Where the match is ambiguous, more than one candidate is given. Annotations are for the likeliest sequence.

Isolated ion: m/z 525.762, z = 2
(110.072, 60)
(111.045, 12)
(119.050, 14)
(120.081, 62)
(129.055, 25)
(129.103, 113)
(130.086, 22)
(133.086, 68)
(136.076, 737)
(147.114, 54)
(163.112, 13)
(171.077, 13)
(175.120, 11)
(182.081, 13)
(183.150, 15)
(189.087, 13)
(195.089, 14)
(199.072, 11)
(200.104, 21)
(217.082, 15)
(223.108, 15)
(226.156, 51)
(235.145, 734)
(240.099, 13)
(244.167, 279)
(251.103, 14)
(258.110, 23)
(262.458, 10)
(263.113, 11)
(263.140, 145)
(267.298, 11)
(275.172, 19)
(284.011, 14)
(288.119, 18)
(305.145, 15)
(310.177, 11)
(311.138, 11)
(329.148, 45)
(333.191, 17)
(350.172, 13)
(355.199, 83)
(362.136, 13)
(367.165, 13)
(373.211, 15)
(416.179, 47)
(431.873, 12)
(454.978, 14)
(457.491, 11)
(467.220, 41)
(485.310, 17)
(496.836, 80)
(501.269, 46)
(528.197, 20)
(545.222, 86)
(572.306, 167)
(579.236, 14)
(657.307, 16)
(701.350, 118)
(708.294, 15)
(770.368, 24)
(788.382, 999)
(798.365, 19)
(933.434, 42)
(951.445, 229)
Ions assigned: y1 at 147.11; y2 at 244.17; y3 at 373.21; y4 at 501.27; y5 at 572.31; y6 at 701.35; y7 at 788.38; y8 at 951.45; b2 at 263.14; b3 at 350.17; y1-H2O at 129.10; y1-NH3 at 130.09; y2-H2O at 226.16; y3-H2O at 355.20; y7-H2O at 770.37; y8-H2O at 933.43; y8-H2O^2 at 467.22; a2 at 235.15; internal SE-CO at 189.09; internal SE-H2O at 199.07; internal AQ at 200.10; internal SE at 217.08; internal YS-CO at 223.11; internal QE-H2O at 240.10; internal YS at 251.10; internal QE at 258.11; internal SEA at 288.12; internal EAQ-H2O at 311.14; internal EAQ at 329.15; internal SEAQ at 416.18; Imm-Y at 136.08
ID: VYSEAQEPK
ID confidence: 0.99
Other possibilities: -
PTMs: none
Calculated monoisotopic mass: 1049.5029 Da
Matched intensity: 85%
Backbone bonds with an ion: 8 of 8
From protein: Leupaxin (LPXN, O60711)
Position in protein: 71-79
Protein's organism: Homo sapiens
Observed mass: 1049.509 Da
Order not shown by the fragments: none

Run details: Taxon: Homo sapiens. Note that fragmentation was by HCD.